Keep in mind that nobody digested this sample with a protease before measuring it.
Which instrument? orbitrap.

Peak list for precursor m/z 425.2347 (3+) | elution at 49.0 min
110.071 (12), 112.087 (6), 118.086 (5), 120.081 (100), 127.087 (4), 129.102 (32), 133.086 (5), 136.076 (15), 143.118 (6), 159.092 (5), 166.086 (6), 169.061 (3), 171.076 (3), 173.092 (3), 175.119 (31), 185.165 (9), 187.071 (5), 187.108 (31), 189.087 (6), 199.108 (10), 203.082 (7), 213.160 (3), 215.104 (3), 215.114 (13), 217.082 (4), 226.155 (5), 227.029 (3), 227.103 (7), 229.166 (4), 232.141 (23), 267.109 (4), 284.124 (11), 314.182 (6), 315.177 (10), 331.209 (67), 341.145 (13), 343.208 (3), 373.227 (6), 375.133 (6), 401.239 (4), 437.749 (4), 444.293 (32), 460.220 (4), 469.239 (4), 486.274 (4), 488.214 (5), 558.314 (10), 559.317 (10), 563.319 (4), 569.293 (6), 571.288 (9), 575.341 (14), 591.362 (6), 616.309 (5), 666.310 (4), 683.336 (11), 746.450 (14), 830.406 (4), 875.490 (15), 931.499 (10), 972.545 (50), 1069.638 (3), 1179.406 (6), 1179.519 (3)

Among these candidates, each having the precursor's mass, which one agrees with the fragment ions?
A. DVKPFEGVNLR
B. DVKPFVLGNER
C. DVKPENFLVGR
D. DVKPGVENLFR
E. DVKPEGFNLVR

C

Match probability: 99%
What each peak is: immonium R-NH3 at 112.09; immonium F at 120.08; y1 at 175.12; int LV-CO at 185.17; a2 at 187.11; int PE-CO at 199.11; int LV at 213.16; b2 at 215.10; y2-NH3 at 215.11; int KP at 226.16; int PE at 227.10; y2 at 232.14; y3-NH3 at 314.18; y3 at 331.21; int PEN at 341.15; y4 at 444.29; int KPEN at 469.24; int PENF at 488.21; b5 at 569.29; y5 at 591.36; b6-NH3 at 666.31; b6 at 683.34; b7 at 830.41; y8 at 931.50